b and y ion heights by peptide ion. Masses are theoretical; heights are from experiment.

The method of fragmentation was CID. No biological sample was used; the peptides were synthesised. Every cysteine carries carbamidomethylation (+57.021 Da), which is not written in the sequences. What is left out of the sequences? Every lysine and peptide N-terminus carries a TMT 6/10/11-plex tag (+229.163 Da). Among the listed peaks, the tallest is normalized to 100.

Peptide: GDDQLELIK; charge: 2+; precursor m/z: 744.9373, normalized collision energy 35
m/z 287.19, intensità 3 (b1)
m/z 376.28, intensità 38 (y1)
m/z 402.22, intensità 28 (b2)
m/z 489.36, intensità 21 (y2)
m/z 517.25, intensità 100 (b3)
m/z 601.85, intensità 1 (y8++)
m/z 602.44, intensità 35 (y3)
m/z 645.30, intensità 19 (b4)
m/z 731.49, intensità 17 (y4)
m/z 758.39, intensità 9 (b5)
m/z 844.57, intensità 14 (y5)
m/z 887.43, intensità 38 (b6)
m/z 972.63, intensità 57 (y6)
m/z 1000.51, intensità 28 (b7)
m/z 1087.66, intensità 23 (y7)
m/z 1113.60, intensità 28 (b8)
m/z 1202.68, intensità 2 (y8)

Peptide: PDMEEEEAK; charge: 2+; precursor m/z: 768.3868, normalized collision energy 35
m/z 376.28, intensità 24 (y1)
m/z 442.25, intensità 95 (b2)
m/z 447.31, intensità 40 (y2)
m/z 573.29, intensità 12 (b3)
m/z 576.36, intensità 27 (y3)
m/z 605.28, intensità 1 (y8++)
m/z 702.33, intensità 33 (b4)
m/z 705.40, intensità 27 (y4)
m/z 831.38, intensità 26 (b5)
m/z 834.44, intensità 29 (y5)
m/z 960.42, intensità 27 (b6)
m/z 963.48, intensità 17 (y6)
m/z 1089.46, intensità 45 (b7)
m/z 1094.52, intensità 100 (y7)
m/z 1160.50, intensità 20 (b8)
m/z 1209.55, intensità 4 (y8)

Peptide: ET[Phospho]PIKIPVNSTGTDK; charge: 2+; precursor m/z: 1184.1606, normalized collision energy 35
m/z 359.21, intensità 4 (b1)
m/z 376.28, intensità 26 (y1)
m/z 491.30, intensità 2 (y2)
m/z 540.23, intensità 12 (b2)
m/z 574.31, intensità 2 (y9++)
m/z 592.35, intensità 1 (y3)
m/z 630.85, intensità 2 (y10++)
m/z 637.28, intensità 1 (b3)
m/z 649.37, intensità 5 (y4)
m/z 659.38, intensità 3 (b7++)
m/z 708.92, intensità 1 (b8++)
m/z 750.36, intensità 12 (b4)
m/z 765.94, intensità 1 (b9++)
m/z 809.48, intensità 5 (y11++)
m/z 837.45, intensità 9 (y6)
m/z 859.98, intensità 2 (b11++)
m/z 866.02, intensità 3 (y12++)
m/z 914.55, intensità 48 (y13++)
m/z 939.01, intensità 4 (b13++)
m/z 951.49, intensità 12 (y7)
m/z 996.53, intensità 68 (b14++)
m/z 1005.06, intensità 5 (y14++)
m/z 1050.56, intensità 5 (y8)
m/z 1107.62, intensità 27 (b5)
m/z 1147.62, intensità 100 (y9)
m/z 1220.71, intensità 31 (b6)
m/z 1260.70, intensità 32 (y10)
m/z 1416.83, intensità 6 (b8)
m/z 1530.87, intensità 4 (b9)
m/z 1617.96, intensità 11 (y11)
m/z 1828.09, intensità 64 (y13)
m/z 1877.02, intensità 1 (b13)
m/z 1992.05, intensità 17 (b14)

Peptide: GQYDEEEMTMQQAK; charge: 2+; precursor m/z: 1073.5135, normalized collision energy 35
m/z 376.28, intensità 19 (y1)
m/z 415.25, intensità 13 (b2)
m/z 447.31, intensità 24 (y2)
m/z 575.37, intensità 14 (y3)
m/z 578.31, intensità 7 (b3)
m/z 693.34, intensità 100 (b4)
m/z 703.43, intensità 16 (y4)
m/z 822.38, intensità 22 (b5)
m/z 834.47, intensità 27 (y5)
m/z 935.52, intensità 33 (y6)
m/z 951.43, intensità 31 (b6)
m/z 1066.56, intensità 4 (y7)
m/z 1080.47, intensità 16 (b7)
m/z 1195.60, intensità 24 (y8)
m/z 1211.51, intensità 24 (b8)
m/z 1312.56, intensità 19 (b9)
m/z 1324.64, intensità 20 (y9)
m/z 1443.60, intensità 9 (b10)
m/z 1453.69, intensità 52 (y10)
m/z 1568.71, intensità 8 (y11)
m/z 1571.66, intensità 17 (b11)
m/z 1699.71, intensità 11 (b12)
m/z 1731.78, intensità 8 (y12)
m/z 1770.75, intensità 10 (b13)
m/z 1859.84, intensità 2 (y13)

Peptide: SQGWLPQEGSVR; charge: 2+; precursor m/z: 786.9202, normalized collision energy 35
m/z 274.19, intensità 1 (y2)
m/z 317.20, intensità 9 (b1)
m/z 418.24, intensità 33 (y4)
m/z 445.26, intensità 15 (b2)
m/z 502.28, intensità 17 (b3)
m/z 547.28, intensità 4 (y5)
m/z 628.82, intensità 1 (y11++)
m/z 675.34, intensità 3 (y6)
m/z 688.36, intensità 78 (b4)
m/z 772.39, intensità 100 (y7)
m/z 801.45, intensità 87 (b5)
m/z 885.48, intensità 35 (y8)
m/z 898.50, intensità 2 (b6)
m/z 1026.56, intensità 12 (b7)
m/z 1071.56, intensità 11 (y9)
m/z 1128.58, intensità 30 (y10)
m/z 1155.60, intensità 26 (b8)
m/z 1212.62, intensità 3 (b9)
m/z 1256.64, intensità 10 (y11)
m/z 1299.65, intensità 5 (b10)
m/z 1398.72, intensità 11 (b11)

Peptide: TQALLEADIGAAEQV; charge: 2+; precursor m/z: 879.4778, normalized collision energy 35
m/z 530.31, intensità 9 (b3)
m/z 574.28, intensità 9 (y6)
m/z 643.40, intensità 100 (b4)
m/z 756.48, intensità 36 (b5)
m/z 802.39, intensità 9 (y8)
m/z 885.52, intensità 9 (b6)
m/z 956.56, intensità 9 (b7)
m/z 1071.59, intensità 9 (b8)
m/z 1184.67, intensità 36 (b9)
m/z 1312.73, intensità 9 (b11)
m/z 1383.77, intensità 9 (b12)

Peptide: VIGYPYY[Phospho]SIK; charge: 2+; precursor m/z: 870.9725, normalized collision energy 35
m/z 329.24, intensità 25 (b1)
m/z 376.28, intensità 21 (y1)
m/z 442.32, intensità 30 (b2)
m/z 489.36, intensità 5 (y2)
m/z 499.34, intensità 37 (b3)
m/z 540.27, intensità 10 (y6++)
m/z 576.39, intensità 8 (y3)
m/z 621.80, intensità 3 (y7++)
m/z 662.41, intensità 77 (b4)
m/z 706.86, intensità 3 (y9++)
m/z 819.42, intensità 5 (y4)
m/z 922.52, intensità 5 (b6)
m/z 982.48, intensità 10 (y5)
m/z 1079.54, intensità 100 (y6)
m/z 1165.55, intensità 2 (b7)
m/z 1242.60, intensità 11 (y7)
m/z 1252.59, intensità 1 (b8)
m/z 1299.62, intensità 28 (y8)
m/z 1365.67, intensità 6 (b9)
m/z 1412.71, intensità 19 (y9)

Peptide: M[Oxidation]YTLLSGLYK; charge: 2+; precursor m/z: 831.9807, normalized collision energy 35
m/z 376.28, intensità 60 (y1)
m/z 377.21, intensità 33 (b1)
m/z 539.34, intensità 58 (y2)
m/z 540.27, intensità 31 (b2)
m/z 641.32, intensità 17 (b3)
m/z 643.88, intensità 3 (y9++)
m/z 652.42, intensità 17 (y3)
m/z 709.44, intensità 64 (y4)
m/z 754.40, intensità 48 (b4)
m/z 796.48, intensità 100 (y5)
m/z 867.48, intensità 40 (b5)
m/z 909.56, intensità 63 (y6)
m/z 954.52, intensità 25 (b6)
m/z 1011.54, intensità 9 (b7)
m/z 1022.64, intensità 32 (y7)
m/z 1123.69, intensità 30 (y8)
m/z 1124.62, intensità 45 (b8)
m/z 1286.76, intensità 31 (y9)
m/z 1287.69, intensità 54 (b9)

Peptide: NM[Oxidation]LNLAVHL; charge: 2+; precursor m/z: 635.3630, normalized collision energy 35
m/z 269.16, intensità 37 (y2)
m/z 344.21, intensità 1 (b1)
m/z 368.23, intensità 7 (y3)
m/z 439.27, intensità 3 (y4)
m/z 491.25, intensità 1 (b2)
m/z 552.35, intensità 2 (y5)
m/z 569.82, intensità 41 (b8++)
m/z 604.33, intensità 100 (b3)
m/z 718.38, intensità 7 (b4)
m/z 831.46, intensità 8 (b5)
m/z 902.50, intensità 29 (b6)
m/z 926.51, intensità 1 (y8)
m/z 1001.57, intensità 95 (b7)

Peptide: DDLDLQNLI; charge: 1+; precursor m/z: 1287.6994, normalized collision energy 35
m/z 460.22, intensità 20 (b2)
m/z 573.31, intensità 8 (b3)
m/z 688.34, intensità 91 (b4)
m/z 801.42, intensità 30 (b5)
m/z 929.48, intensità 51 (b6)
m/z 1043.52, intensità 77 (b7)
m/z 1156.60, intensità 100 (b8)

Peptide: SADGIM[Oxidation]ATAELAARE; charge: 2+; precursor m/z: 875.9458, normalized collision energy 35
m/z 503.27, intensità 100 (b3)
m/z 559.32, intensità 20 (y5)
m/z 560.29, intensità 10 (b4)
m/z 673.37, intensità 10 (b5)
m/z 802.42, intensità 30 (b14++)
m/z 1248.63, intensità 60 (y12)